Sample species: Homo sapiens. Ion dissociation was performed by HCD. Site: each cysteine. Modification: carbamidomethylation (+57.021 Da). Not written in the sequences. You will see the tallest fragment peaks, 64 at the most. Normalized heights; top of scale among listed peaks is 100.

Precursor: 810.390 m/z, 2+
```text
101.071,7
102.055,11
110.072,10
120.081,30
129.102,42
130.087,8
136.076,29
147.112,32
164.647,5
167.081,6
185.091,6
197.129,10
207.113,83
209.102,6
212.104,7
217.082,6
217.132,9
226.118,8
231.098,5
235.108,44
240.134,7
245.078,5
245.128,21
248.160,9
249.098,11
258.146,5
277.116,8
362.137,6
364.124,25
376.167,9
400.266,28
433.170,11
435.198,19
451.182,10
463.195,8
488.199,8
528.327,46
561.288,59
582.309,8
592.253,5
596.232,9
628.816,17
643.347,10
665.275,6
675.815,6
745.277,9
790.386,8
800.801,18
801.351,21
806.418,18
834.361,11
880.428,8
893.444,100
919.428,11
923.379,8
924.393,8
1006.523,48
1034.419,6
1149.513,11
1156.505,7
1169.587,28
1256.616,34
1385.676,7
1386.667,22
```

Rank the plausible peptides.
SFESYLSYDQPRK 0.99

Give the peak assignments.
y1 147.11, y3 400.27, y4 528.33, y5 643.35, y6 806.42, y7 893.44, y8 1006.52, y9 1169.59, y10 1256.62, y10^2+ 628.82, y11 1385.68, b2 235.11, b4 451.18, y1-H2O 129.10, y1-NH3 130.09, b4-H2O 433.17, b5-H2O 596.23, a2 207.11, internal ES 217.08, internal QP 226.12, internal FE 277.12, imm Q 101.07, imm E 102.06, imm F 120.08, imm Y 136.08

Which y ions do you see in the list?
y1, y3, y4, y5, y6, y7, y8, y9, y10 and y11.